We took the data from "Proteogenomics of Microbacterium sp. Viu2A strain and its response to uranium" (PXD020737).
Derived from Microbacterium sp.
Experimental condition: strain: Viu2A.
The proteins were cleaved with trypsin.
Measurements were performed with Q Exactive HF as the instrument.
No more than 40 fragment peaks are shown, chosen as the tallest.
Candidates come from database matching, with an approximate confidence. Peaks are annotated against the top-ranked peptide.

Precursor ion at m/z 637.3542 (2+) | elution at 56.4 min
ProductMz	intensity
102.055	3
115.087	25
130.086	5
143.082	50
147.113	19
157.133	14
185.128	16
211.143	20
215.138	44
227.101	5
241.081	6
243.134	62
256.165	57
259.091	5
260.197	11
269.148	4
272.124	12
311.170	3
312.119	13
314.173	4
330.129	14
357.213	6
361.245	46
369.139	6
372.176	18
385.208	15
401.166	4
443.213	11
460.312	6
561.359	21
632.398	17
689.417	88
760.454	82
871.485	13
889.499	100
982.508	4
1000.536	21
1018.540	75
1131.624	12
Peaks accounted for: y1 = 147.113; y2 = 260.197; y3 = 361.245; y4 = 460.312; y5 = 561.359; y6 = 632.398; y7 = 689.417; y8 = 760.454; y9 = 889.499; y10 = 1018.540; y11 = 1131.624; b2 = 143.082; b3 = 256.165; b4 = 385.208; y1-NH3 = 130.086; y9-H2O = 871.485; y10-H2O = 1000.536; a2 = 115.087; a4 = 357.213; int. AL-CO = 157.133; int. AL = 185.128; int. TL = 215.138; int. EE-H2O = 241.081; int. LE = 243.134; int. EE = 259.091; int. EEA-H2O = 312.119; int. ALE = 314.173; int. EEA = 330.129; int. LEE = 372.176; int. ALEE = 443.213; E immonium = 102.055
Interpretation: AALEEAGATVTLK
Assignment confidence: 99%
Also possible: none found
Modified residues: none
Formula: C55H96N14O20
Monoisotopic mass: 1272.6925 Da
Mass error: +1.0 ppm
Share of listed intensity explained: 94%
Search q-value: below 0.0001
Measured neutral mass: 1272.694 Da
Residues whose order the peaks leave open: none